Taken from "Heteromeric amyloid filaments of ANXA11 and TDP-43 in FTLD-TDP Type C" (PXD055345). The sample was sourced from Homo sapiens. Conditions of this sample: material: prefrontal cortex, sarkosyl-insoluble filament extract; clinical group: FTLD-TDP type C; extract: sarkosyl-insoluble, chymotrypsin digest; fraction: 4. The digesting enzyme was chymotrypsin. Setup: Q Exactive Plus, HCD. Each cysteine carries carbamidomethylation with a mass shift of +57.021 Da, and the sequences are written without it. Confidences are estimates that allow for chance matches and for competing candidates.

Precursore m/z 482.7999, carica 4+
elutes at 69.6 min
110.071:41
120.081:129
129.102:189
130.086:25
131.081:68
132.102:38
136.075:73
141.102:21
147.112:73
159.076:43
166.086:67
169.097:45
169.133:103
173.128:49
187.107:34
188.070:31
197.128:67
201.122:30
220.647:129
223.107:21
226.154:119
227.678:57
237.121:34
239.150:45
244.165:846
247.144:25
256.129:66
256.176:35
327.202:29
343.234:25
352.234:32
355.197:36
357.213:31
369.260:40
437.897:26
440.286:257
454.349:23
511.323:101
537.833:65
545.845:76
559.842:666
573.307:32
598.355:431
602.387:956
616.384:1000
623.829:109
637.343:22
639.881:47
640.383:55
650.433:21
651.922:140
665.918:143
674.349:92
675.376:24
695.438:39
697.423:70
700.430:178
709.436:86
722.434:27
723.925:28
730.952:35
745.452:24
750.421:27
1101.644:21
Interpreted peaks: y1 +K (147.112); y2 +P (244.165); y3 +V (343.234); y4 +P (440.286); y4 2+ (220.647); y5 +A (511.323); y6 +S (598.355); y7 +V (697.423); y13 2+ (639.881); y15 2+ +PA (723.925); b2 +VR (256.176); b3 +L (369.260); b6 +IPA (650.433); b11 2+ (559.842); b12 2+ +I (616.384); b13 2+ +V (665.918); b14 2+ +S (709.436); y1-H2O (129.102); y1-NH3 (130.086); y2-H2O (226.154); b2-NH3 (239.150); b2-NH3 2+ (120.081); b3-NH3 (352.234); b11-NH3 (1101.644); b14-H2O 2+ (700.430); internal GT-CO (131.081); internal PA-CO (141.102); internal GT (159.076); internal PA (169.097); internal PV-CO (169.133); internal VS (187.107); internal PV (197.128); internal SAP (256.129); internal VSAP (355.197); internal GIVS (357.213); y13 2+ M+1 (640.383)
Peptide call: VRLIPAPRGTGIVSAPVPK
Reliability: firm, 99%
Molecular formula: C88H154N26O22
Theoretical neutral mass: 1927.1731 Da
Error: -1.3 ppm
Explained intensity: 71%
Cleavages seen: 12 of 18
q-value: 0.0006
Source protein: Small ribosomal subunit protein uS5 (RPS2, P15880)
Protein's organism: Homo sapiens
Observed mass: 1927.170 Da
Peptide ends: one end was not made by the enzyme